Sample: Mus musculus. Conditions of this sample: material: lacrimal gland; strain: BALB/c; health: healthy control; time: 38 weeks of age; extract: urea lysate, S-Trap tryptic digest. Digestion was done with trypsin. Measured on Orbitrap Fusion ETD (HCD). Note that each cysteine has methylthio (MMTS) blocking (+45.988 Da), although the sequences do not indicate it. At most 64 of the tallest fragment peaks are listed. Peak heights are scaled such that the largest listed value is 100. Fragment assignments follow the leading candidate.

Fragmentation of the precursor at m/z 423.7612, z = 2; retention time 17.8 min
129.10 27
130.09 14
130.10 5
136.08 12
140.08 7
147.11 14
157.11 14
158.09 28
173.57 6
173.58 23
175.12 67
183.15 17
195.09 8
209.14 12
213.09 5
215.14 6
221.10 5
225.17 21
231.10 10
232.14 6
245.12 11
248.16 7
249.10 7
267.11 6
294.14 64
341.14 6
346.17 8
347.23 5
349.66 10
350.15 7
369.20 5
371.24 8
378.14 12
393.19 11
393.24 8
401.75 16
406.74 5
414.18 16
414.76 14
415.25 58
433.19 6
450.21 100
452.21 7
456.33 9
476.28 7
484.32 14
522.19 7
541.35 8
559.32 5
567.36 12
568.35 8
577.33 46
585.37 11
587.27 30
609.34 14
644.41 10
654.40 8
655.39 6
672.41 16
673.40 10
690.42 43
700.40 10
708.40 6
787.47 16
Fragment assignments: 175.12 y1; 415.25 p-17^2; 577.33 y5; 690.42 y6; 158.09 y1-17; 672.41 b6; 414.76 p-18^2; 484.32 b4; 157.11 y1-18; 567.36 b5-18; 585.37 b5; 245.12 y2-17; 644.41 a6; 456.33 a4; 568.35 b5-17; 654.40 b6-18; 346.17 y3-17; 371.24 b3; 476.28 y4; 559.32 y5-18
First choice: RITLTSR 50%; else RITITSR 50%
The I/L forms fit the peaks equally well.